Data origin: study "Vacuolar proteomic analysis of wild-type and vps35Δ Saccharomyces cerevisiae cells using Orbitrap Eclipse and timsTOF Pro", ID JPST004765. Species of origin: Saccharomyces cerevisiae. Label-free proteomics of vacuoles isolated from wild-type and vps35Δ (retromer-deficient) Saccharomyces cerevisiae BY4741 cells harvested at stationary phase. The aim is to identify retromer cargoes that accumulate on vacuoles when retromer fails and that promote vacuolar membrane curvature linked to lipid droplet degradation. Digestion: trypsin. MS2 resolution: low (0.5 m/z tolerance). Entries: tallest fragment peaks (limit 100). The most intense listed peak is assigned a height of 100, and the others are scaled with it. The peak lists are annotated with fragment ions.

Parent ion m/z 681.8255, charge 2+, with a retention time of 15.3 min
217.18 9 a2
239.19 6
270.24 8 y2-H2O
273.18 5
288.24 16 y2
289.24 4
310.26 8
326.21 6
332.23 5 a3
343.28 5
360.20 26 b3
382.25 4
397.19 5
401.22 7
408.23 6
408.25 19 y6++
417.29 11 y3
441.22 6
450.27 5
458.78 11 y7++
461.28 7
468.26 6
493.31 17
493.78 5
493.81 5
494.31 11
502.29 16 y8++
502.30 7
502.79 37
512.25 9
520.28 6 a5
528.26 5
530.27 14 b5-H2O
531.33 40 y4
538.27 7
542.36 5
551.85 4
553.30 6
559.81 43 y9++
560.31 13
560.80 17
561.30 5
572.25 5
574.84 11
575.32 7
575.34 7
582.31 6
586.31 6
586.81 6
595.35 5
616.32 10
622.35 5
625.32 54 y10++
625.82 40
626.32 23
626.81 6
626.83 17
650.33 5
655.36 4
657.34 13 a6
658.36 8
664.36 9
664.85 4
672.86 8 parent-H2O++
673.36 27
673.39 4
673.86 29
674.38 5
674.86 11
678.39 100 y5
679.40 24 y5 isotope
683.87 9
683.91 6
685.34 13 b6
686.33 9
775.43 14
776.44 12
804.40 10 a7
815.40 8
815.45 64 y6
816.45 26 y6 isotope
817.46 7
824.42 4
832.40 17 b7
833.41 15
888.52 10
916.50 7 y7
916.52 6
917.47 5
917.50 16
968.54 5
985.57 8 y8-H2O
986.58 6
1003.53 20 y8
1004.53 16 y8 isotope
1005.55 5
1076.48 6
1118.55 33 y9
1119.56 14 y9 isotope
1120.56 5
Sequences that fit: {"LMDSTHFNEIR": "99%"}
Modified residues: none
Formula: C58H91N17O19S
Error: -2.4 ppm
Intensity explained: 50%
From protein: V-type proton ATPase subunit H (VMA13, P41807)
Position in protein: 7-17
Species: Saccharomyces cerevisiae
Specificity: one end was not made by the enzyme
Order taken from the database: I10-R11